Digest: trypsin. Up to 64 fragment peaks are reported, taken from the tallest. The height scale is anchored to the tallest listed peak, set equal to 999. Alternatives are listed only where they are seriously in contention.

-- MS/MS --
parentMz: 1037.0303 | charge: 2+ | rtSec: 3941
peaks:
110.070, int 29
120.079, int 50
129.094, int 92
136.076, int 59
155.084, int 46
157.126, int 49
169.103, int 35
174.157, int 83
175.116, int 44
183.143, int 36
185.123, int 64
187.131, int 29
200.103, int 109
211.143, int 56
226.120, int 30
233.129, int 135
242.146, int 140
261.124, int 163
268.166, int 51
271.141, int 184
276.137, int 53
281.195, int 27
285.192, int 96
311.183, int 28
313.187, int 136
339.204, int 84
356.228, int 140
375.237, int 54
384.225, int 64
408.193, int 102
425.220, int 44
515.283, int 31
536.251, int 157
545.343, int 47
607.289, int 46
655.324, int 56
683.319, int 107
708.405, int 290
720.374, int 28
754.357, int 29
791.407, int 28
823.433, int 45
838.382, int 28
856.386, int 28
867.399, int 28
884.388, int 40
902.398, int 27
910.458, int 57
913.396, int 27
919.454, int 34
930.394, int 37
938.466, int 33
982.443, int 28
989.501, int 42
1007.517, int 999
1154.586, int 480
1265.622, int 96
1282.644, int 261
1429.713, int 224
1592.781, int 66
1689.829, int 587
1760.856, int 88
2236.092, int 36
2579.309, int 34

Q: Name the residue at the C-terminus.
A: Arginine (R).

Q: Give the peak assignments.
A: 175.116 -> y1; 375.237 -> y3; 545.343 -> y5; 708.405 -> y6; 823.433 -> y7; 910.458 -> y8; 1007.517 -> y9; 1154.586 -> y10; 1282.644 -> y11; 1429.713 -> y12; 1592.781 -> y13; 1689.829 -> y14; 1760.856 -> y15; 242.146 -> b3; 313.187 -> b4; 384.225 -> b5; 791.407 -> b8; 919.454 -> b9; 989.501 -> y9-H2O; 1265.622 -> y11-NH3; 285.192 -> a4; 356.228 -> a5; 200.103 -> int AGA; 233.129 -> int PY-CO; 261.124 -> int PY; 271.141 -> int AGAA; 276.137 -> int FQ; 408.193 -> int PYF; 536.251 -> int PYFQ; 683.319 -> int PYFQF; 120.079 -> F immonium; 136.076 -> Y immonium

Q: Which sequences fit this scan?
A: LAGAAPYFQFPSDYGISLR
Est. probability: 99%

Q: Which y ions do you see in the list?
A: y1, y3, y5, y6, y7, y8, y9, y10, y11, y12, y13, y14 and y15.